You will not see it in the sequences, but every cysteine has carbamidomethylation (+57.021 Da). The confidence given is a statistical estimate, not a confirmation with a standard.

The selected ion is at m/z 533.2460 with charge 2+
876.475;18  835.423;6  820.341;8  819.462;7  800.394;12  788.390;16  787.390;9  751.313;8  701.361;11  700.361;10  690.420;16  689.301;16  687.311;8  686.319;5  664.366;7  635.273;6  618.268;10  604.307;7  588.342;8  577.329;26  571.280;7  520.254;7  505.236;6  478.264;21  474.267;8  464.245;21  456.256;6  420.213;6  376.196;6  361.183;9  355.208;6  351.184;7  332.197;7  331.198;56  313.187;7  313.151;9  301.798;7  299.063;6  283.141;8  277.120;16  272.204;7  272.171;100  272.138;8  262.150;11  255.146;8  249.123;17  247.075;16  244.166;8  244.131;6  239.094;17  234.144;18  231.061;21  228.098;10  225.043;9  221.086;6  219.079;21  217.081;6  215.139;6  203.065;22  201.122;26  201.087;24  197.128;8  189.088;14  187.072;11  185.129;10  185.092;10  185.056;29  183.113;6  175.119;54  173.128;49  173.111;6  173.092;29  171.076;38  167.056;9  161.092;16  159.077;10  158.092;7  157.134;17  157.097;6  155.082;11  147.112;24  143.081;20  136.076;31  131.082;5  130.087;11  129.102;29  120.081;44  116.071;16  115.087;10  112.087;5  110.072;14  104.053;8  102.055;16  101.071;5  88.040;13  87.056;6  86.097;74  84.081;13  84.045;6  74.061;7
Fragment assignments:
| m/z | ion |
|---|---|
| 84.081 | imm K-NH3 |
| 87.056 | imm N |
| 88.040 | a1 |
| 120.081 | imm F |
| 129.102 | y1-H2O |
| 130.087 | y1-NH3 |
| 147.112 | y1 |
| 203.065 | a2 |
| 231.061 | b2 |
| 234.144 | y2 |
| 313.187 | y3-H2O |
| 331.198 | y3 |
| 478.264 | y4 |
| 577.329 | y5 |
| 664.366 | y6 |
| 835.423 | y8 |
Proposed sequence: DDGNSVFPSK
Match probability: 0.99
Other contenders: -
Modified residues: none | Molecular formula: C45H68N12O18 | Calculated mass: 1064.4775 Da | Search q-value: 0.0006 | Precursor neutral mass: 1064.477 Da | Residues the ladder does not order: G3-N4

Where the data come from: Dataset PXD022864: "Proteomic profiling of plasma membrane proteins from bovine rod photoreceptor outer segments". Species in the dataset: Bos taurus and Mus musculus. Recorded for this sample: material: retina serial section; section number: 5. For digestion, trypsin was used. MS2 spectra: HCD, acquired on Q Exactive HF.